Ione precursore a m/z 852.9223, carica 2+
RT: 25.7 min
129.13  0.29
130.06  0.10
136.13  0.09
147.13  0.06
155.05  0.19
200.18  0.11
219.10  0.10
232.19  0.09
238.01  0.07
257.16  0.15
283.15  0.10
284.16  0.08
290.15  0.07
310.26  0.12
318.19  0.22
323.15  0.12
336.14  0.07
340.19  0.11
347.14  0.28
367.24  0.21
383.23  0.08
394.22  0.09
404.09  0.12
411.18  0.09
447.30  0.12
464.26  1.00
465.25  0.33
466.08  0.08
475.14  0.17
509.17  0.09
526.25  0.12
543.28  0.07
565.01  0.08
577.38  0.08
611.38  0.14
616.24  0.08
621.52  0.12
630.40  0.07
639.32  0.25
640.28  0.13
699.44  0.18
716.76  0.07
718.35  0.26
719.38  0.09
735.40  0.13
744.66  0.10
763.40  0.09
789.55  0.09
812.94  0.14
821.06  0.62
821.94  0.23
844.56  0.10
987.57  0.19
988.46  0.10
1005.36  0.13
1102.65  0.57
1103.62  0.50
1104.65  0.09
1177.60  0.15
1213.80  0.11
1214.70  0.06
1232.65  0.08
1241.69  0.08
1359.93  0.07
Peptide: M(ox)AQGAKPGEGGQLPGYK
Certainty: 0.99
Mods: oxidation on M1
Formula: C73H117N21O24S
Calculated mass: 1703.8301 Da
Share of listed intensity explained: 47%
Backbone bonds with an ion: 11 of 16
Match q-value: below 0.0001
Protein: Ferredoxin-dependent glutamate synthase 1 (MSMEG_3225, A0QXA1)
Taxon: Mycolicibacterium smegmatis
Residues the ladder does not order: M1-A2, G8-Q12
Interpreted peaks: 129.13 [y_1-H2O]; 136.13 [imm Y]; 147.13 [y_1]; 219.10 [b_2]; 310.26 [y_2]; 347.14 [b_3]; 367.24 [y_3]; 404.09 [b_4]; 447.30 [a_5 or y_4-NH3]; 464.26 [y_4]; 465.25 [y_4 isotope]; 475.14 [b_5]; 565.01 [b_12++]; 577.38 [y_5]; 621.52 [b_13++]; 987.57 [y_10-H2O]; 988.46 [y_10-H2O isotope]; 1005.36 [y_10]; 1102.65 [y_11]; 1103.62 [y_11 isotope]; 1241.69 [b_13]

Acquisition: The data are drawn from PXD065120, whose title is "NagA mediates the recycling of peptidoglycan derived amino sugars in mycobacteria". Source species: Mycolicibacterium smegmatis. Digestion of the proteins employed trypsin. The instrument used was Orbitrap Fusion. Fragment masses are of low resolution, good to about 0.5 m/z.